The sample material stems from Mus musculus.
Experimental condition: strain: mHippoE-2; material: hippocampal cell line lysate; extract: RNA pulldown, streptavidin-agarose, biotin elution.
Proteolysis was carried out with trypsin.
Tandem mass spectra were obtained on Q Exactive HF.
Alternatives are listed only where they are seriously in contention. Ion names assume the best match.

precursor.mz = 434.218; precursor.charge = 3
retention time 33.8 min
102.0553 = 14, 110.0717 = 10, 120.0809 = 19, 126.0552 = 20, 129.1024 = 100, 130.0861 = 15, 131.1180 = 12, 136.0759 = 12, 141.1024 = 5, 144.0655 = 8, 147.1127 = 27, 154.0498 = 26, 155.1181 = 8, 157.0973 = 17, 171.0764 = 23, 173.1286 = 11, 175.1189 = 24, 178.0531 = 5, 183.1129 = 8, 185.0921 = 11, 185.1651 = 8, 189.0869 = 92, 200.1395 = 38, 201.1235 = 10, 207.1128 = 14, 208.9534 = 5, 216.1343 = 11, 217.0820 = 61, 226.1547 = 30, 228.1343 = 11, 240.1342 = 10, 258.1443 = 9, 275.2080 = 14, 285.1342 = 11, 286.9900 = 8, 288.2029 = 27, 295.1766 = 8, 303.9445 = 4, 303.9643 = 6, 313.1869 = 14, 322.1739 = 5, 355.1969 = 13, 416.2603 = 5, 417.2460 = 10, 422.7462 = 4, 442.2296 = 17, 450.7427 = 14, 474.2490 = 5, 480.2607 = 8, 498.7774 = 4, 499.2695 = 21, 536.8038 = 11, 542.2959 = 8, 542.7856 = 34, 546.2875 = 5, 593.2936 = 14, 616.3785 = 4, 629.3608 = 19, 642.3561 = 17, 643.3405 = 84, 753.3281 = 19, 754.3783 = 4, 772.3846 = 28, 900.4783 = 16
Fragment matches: 129.10 y1-H2O, 189.09 a2, 217.08 b2, 542.79 y9++, 226.15 y2-H2O, 147.11 y1, 442.23 y7-NH3++, 900.48 y7, 130.09 y1-NH3, 313.19 y5-NH3++, 102.06 a1, 450.74 y7++, 355.20 y3-H2O
Top hit: ESPSEERLEPK
Match confidence: 0.90
Close rivals: none found
Formula: C54H89N15O22 | Theoretical neutral mass: 1299.6307 Da | Explained intensity: 39% | Protein match: Mitotic deacetylase associated SANT domain protein (Mideas, E9Q2I4) | Position in protein: 914-924 | Taxon: Mus musculus | Observed mass: 1299.632 Da | Residues whose order the peaks leave open: E1-S2, P3-S4, E5-P10